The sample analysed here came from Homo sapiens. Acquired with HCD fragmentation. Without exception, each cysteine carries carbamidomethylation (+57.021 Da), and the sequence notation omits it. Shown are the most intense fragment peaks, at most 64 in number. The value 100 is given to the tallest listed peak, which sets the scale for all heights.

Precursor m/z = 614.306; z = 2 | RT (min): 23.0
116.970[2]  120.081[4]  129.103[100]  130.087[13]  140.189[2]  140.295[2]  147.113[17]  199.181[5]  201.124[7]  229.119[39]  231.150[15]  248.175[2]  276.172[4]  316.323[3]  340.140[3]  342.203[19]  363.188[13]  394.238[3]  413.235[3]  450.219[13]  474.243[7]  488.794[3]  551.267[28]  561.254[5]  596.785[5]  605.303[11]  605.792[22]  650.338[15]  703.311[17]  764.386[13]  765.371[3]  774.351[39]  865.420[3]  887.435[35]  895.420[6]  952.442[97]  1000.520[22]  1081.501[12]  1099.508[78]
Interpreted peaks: y(1) +K (147.11), y(3) +SE (363.19), y(4) +S (450.22), y(5) +T (551.27), y(6) +V (650.34), y(7) +N (764.39), y(8) +M (895.42), y(10) +FG (1099.51), b(2) +KF (276.17), b(8) (865.42), b(10) +SE (1081.50), y(1)-18 (129.10), y(1)-17 (130.09), b(5)-17 (561.25), a(2) (248.18), precursor-18^2 (605.30), precursor-17^2 (605.79), internal VT (201.12), Imm-F (120.08)
Peptide candidates:
#1 KFGMNVTSSEK [near certain]
Source protein: Phosphatidylinositol-3,5-bisphosphate 3-phosphatase MTMR14 (MTMR14, Q8NCE2)
Location: 222-232
Taxon: Homo sapiens
Precursor neutral mass: 1226.597 Da
Stretches of unproven order: S9-E10